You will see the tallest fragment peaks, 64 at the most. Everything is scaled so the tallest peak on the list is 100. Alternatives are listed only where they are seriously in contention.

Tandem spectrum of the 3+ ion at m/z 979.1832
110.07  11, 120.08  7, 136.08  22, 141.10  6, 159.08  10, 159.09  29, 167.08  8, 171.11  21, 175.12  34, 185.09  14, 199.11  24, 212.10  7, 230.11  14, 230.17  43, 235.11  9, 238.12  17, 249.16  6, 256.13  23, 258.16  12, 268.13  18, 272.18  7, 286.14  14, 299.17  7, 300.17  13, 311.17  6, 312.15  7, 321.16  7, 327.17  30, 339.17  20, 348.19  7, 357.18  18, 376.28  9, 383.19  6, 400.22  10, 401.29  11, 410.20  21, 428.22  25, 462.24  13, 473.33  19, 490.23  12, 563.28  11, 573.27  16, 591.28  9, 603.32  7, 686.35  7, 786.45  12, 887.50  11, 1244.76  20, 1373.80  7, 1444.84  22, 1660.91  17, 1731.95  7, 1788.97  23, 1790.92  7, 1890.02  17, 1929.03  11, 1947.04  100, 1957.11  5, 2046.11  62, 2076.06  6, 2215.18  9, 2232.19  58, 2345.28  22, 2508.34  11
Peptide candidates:
- TPSAAYLWVGTGASEAEK[TMT6plex]TGAQELLR	99%
Modifications: a TMT 6/10/11-plex tag on K18; Calculated mass: 2934.5290 Da; Precursor error: -0.4 ppm; Intensity explained: 88%; Bond coverage: 19 of 25; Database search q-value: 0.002; From protein: Gelsolin (GSN, P06396); Protein's organism: Homo sapiens; Residues the ladder does not order: T1-P2, S14-E15, G20-E23
Assignments: imm(Y) (136.08), int(SA) (159.08), imm(W) (159.09), int(PS-H2O) (167.08), a2 (171.11), y1 (175.12), int(PS) (185.09), b2 (199.11), int(SAA-H2O) (212.10), int(SAA) (230.11), cleaved tag (230.17), int(AY) (235.11), int(PSA-H2O) (238.12), int(PSA) (256.13), b3-H2O (268.13), int(LW-CO) (272.18), b3 (286.14), int(LW) (300.17), int(PSAA) (327.17), b4-H2O (339.17), int(AYL) (348.19), b4 (357.18), a5 (400.22), y3 (401.29), b5-H2O (410.20), b5 (428.22), int(PSAAY) (490.23), a6 (563.28), b6-H2O (573.27), b6 (591.28), int(PSAAYL) (603.32), b7-H2O (686.35), y7 (786.45), y8 (887.50), y9 (1244.76), y10 (1373.80), y11 (1444.84), y13 (1660.91), y14 (1731.95), y15 (1788.97), y16 (1890.02), y17-H2O (1929.03), y17 (1947.04), y18 (2046.11), y19-NH3 (2215.18), y19 (2232.19), y20 (2345.28), y21 (2508.34)

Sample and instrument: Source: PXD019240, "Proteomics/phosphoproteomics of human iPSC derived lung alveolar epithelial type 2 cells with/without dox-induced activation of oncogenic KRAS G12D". The sample comes from Homo sapiens. Sample conditions: strain: iPSC line with NKX2-1 GFP and SFTPC tdTomato reporters; material: iPSC-derived alveolar epithelial type 2 cells; genotype: doxycycline-inducible KRAS G12D in AAVS1; extract: whole proteome; tmt mix: doxycycline vs vehicle. Proteins were subjected to digestion with trypsin. Spectra from Q Exactive HF-X. Charge deconvolution was applied to those fragments whose charge was readable.